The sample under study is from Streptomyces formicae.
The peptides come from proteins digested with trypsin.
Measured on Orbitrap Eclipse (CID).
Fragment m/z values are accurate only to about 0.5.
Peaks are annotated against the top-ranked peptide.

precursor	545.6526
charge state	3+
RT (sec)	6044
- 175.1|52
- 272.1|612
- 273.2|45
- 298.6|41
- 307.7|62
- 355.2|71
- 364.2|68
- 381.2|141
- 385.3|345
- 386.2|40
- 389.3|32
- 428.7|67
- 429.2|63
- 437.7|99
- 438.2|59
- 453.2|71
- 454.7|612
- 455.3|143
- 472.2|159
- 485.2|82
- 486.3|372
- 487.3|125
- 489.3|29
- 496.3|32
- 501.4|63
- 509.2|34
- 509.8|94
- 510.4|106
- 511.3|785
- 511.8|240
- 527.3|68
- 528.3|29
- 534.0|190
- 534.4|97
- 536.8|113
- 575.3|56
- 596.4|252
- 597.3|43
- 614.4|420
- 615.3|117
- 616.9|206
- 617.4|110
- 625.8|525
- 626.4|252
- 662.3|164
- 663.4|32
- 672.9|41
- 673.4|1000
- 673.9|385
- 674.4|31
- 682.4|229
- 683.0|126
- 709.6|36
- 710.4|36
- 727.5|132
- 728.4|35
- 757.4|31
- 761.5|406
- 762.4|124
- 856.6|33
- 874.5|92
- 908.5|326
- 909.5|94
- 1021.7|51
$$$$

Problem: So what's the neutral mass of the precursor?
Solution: A neutral mass of 1633.936 Da follows from (m/z − 1.00728) × 3.

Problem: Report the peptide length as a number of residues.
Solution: It contains 11 residues.

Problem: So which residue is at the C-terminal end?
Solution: That is arginine (R).

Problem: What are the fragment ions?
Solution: 175.1: y1 +R, 272.1: y2 +P, 385.3: y3 +L, 486.3: y4 +T, 614.4: y5 +Q, 307.7: y5++, 727.5: y6 +L, 364.2: y6++, 874.5: y7 +F, 437.7: y7++, 662.3: b3 +[+304.2071]-DLE, 761.5: b4 +V, 381.2: b4++, 908.5: b5 +F, 454.7: b5++, 1021.7: b6 +L, 511.3: b6++, 575.3: b7++ +Q, 625.8: b8++ +T, 682.4: b9++ +L, 596.4: y5-H2O, 355.2: y6-H2O++, 616.9: b8-H2O++, 673.4: b9-H2O++, 386.2: y3 M+1, 615.3: y5 M+1, 663.4: b3 M+1, 728.4: y6 M+1, 762.4: b4 M+1, 909.5: b5 M+1

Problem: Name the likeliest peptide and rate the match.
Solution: [+304.2071]-DLEVFLQTLPR, probability 99%

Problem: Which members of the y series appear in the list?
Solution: y1, y2, y3, y4, y5, y6 and y7.

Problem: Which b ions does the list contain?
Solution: b3, b4, b5, b6, b7, b8 and b9.

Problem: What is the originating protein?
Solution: Putative L-lactate dehydrogenase, Iron-sulfur cluster-binding subunit YkgF (KY5_0797, A0A291Q2V5), residues 259 to 269.

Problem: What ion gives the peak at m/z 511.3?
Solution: The signal at m/z 511.3 is annotated b6++: the first 6 residues (DLEVFL), charge 2+.